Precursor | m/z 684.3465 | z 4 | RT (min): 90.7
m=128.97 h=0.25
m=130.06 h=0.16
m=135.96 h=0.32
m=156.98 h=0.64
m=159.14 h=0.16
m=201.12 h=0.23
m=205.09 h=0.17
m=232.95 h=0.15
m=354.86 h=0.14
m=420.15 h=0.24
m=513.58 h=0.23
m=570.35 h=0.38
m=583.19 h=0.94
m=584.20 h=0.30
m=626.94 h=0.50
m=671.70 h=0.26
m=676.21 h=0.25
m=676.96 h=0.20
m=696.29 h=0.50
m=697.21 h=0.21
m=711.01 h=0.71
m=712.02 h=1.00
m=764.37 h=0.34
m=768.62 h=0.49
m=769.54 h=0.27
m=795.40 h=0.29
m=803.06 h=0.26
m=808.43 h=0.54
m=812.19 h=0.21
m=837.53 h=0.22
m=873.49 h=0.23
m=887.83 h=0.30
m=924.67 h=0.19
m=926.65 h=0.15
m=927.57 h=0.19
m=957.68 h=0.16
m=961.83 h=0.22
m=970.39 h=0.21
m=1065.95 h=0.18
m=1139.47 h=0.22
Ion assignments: 712.02 b13++, 583.19 y4, 156.98 y1-H2O, 626.94 b11++, 696.29 y5, 768.62 b14++, 570.35 b10++, 135.96 Imm-Y, 584.20 y4 isotope, 795.40 y6, 803.06 b15-H2O++, 676.21 b12++, 420.15 y3, 513.58 b9++ or y8++, 1139.47 b10, 697.21 y5 isotope, 812.19 b15++, 970.39 b18++
Rank 1: MFLDHTGSHLLVALSSTEVLYMNR - 0.99
Modifications: none | Formula: C121H192N32O36S2 | Calculated monoisotopic mass: 2733.3618 Da | Explained intensity: 57% | Cleavages seen: 10 of 23 | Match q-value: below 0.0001 | Source protein: Vacuolar protein sorting-associated protein 18 homolog (Vps18, Q8R307) | Protein positions: 103-126 | Taxon: Mus musculus | Observed mass: 2733.357 Da

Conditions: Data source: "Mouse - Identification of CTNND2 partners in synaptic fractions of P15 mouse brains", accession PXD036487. The sample comes from Mus musculus. Conditions of this sample: strain: Swiss; material: brain synaptic membrane fraction; time: postnatal day 15. Protein digestion was performed with trypsin. The instrument in this experiment was Orbitrap Fusion; ions were fragmented by HCD. Fragment masses are of low resolution, good to about 0.5 m/z.